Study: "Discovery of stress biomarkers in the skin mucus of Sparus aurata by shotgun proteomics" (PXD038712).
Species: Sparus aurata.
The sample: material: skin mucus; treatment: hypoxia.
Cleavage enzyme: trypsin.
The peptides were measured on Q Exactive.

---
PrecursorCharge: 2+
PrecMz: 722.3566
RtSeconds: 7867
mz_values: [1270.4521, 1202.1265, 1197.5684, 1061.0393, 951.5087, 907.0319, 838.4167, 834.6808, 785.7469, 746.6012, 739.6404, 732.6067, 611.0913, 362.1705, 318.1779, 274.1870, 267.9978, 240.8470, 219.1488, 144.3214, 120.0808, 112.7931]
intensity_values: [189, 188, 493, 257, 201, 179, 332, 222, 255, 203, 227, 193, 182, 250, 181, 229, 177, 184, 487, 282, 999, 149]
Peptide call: FVDMLTNWYVR
Reliability: 99%
PTMs: none
Elemental formula: C68H98N16O17S
Intensity explained: 49%
Bond coverage: 5 of 10
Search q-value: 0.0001
Species: Sparus aurata
Stretches of unproven order: F1-V2, T6-Y9, V10-R11
Marked peaks:
120.0808: imm(F)
219.1488: a2
274.1870: y2
362.1705: b3
838.4167: y6
951.5087: y7
1197.5684: y9